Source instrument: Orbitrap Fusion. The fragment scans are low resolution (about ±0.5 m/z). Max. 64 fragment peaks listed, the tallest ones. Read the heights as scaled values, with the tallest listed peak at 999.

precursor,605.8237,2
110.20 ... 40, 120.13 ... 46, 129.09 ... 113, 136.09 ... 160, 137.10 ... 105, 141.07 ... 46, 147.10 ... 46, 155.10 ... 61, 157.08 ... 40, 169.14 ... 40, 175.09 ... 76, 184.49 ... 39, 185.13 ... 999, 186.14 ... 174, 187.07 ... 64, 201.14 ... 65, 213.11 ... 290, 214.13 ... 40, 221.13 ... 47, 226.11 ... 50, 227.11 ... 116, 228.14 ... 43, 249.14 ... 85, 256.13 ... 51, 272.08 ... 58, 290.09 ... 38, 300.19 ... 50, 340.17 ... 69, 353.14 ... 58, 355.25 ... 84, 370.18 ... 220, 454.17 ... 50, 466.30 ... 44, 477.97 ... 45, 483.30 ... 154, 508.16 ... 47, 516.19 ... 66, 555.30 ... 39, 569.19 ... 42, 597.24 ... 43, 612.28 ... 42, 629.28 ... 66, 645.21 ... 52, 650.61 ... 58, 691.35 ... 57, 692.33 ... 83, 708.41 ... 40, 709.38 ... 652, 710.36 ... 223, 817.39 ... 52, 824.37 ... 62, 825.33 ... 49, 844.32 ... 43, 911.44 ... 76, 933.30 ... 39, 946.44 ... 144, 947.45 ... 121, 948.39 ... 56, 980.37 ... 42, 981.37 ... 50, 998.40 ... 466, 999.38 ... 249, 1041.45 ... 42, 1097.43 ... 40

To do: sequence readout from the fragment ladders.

Neutral precursor mass: 1209.633 Da, from m/z 605.8237 at charge 2+.

y ladder (C-terminus first), start = water + proton (19.018):
y 155.10: +136.08 = an unread stretch
y 256.13: +101.03 = T
y 370.18: +114.05 = N
y 483.30: +113.12 = L/I
y 612.28: +128.98 = E
y 709.38: +97.10 = P
y 824.37: +114.99 = D
y 911.44: +87.07 = S
y 998.40: +86.96 = S
Gap from the last y ion to MH+: 212.24 = tentatively D + P, or L/I + V, order unknown

We read the b series from the N-terminus, starting from a proton (1.007):
b2 213.11: +212.10 = tentatively D + P, or L/I + V, order unknown
b3 300.19: +87.08 = S

Together the steps give (212.10 Da)SSDPELNT(136.08 Da), with each open stretch written as its mass. L stands for leucine or isoleucine, which have the same mass.

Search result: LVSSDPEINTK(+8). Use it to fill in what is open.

LV weighs 212.152, for the gap of 212.10.
K(+8) weighs 136.109, for the gap of 136.08.
Calculated mass 1209.633 Da; observed 1209.633 Da.

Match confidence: very strong
Ion assignments: 185.13 is a2, 709.38 is y6, 998.40 is y9, 213.11 is b2, 999.38 is y9 13C, 370.18 is y3, 483.30 is y4, 355.25 is y6 2+, 692.33 is y6-NH3, 911.44 is y8, 824.37 is y7, 155.10 is y1, 353.14 is y3-NH3, 272.08 is a3, 691.35 is y6-H2O, 256.13 is y2, 981.37 is y9-NH3, 300.19 is b3, 466.30 is y4-NH3, 612.28 is y5, 980.37 is y9-H2O